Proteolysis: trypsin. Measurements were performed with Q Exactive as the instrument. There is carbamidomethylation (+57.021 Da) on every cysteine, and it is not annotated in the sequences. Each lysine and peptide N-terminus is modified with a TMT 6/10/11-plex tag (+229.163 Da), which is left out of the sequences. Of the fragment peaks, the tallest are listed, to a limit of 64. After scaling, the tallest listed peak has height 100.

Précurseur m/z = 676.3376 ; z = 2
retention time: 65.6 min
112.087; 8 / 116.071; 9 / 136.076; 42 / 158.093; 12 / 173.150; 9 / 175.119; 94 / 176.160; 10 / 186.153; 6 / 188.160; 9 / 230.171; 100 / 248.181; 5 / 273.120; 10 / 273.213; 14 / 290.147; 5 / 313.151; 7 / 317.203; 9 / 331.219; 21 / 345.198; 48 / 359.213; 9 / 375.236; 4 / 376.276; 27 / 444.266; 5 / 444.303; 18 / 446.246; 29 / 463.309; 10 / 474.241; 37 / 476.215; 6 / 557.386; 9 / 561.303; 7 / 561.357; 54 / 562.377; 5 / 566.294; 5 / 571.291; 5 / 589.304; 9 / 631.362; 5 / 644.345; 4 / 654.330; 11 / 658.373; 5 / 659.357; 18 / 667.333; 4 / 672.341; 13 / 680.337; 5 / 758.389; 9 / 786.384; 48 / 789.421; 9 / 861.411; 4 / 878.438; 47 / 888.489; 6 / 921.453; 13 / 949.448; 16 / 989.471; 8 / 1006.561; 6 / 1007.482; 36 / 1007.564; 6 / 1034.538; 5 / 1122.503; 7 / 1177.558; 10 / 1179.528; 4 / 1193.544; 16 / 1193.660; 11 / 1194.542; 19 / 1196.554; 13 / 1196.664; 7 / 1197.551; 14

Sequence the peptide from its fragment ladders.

The 2+ precursor at m/z 676.3376 corresponds to a neutral mass of 1350.661 Da.

y ions: C-terminus first, starting mass water plus a proton (19.018):
y1 175.119: +156.101 = R
y2 290.147: +115.028 = D
y4 566.294: +276.147 = a gap (could be L/I + Y, in either order)
y5 680.337: +114.043 = N
y7 878.438: +198.101 = a gap (could be P + T, in either order)
y8 1007.482: +129.044 = E
What is left from the last y ion to MH+: 344.19 = D with the terminal +229.16

Beginning at a proton (1.007), read the b ions from the N-terminus:
b1 345.198: +344.191 = D with the terminal +229.16
b2 474.241: +129.043 = E
b3 571.291: +97.050 = P
b4 672.341: +101.050 = T
b5 786.384: +114.043 = N
b6 949.448: +163.064 = Y
b8 1177.558: +228.110 = a gap (could be D + L/I, or E + V, or M + P, in either order)
Gap from the last b ion to MH+ - H2O: 156.10 = R

Between the cleavages of b 949.448 and y 290.147, by the precursor mass: 113.08 = L/I

Match = DEPTNYLDR, mass (calc.) = 1350.662 Da. These steps cannot tell L from I.

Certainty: almost certain, 99%
Interpreted peaks:
whole tag 230.17
y1 175.12
b5 786.38
b1 345.20
y7 878.44
Y immonium 136.08
b2 474.24
y8 1007.48
a2 446.25
b6 949.45
a6 921.45
b4 672.34
y1-NH3 158.09
b4-H2O 654.33
y2-NH3 273.12
b8 1177.56
a1 317.20
a5 758.39
y8-H2O 989.47
R-NH3 immonium 112.09
PTN internal 313.15
PTNY internal 476.22
b3 571.29
y2 290.15
y4 566.29
y5 680.34
y7-NH3 861.41
parent-H2O²⁺ 667.33
a4 644.35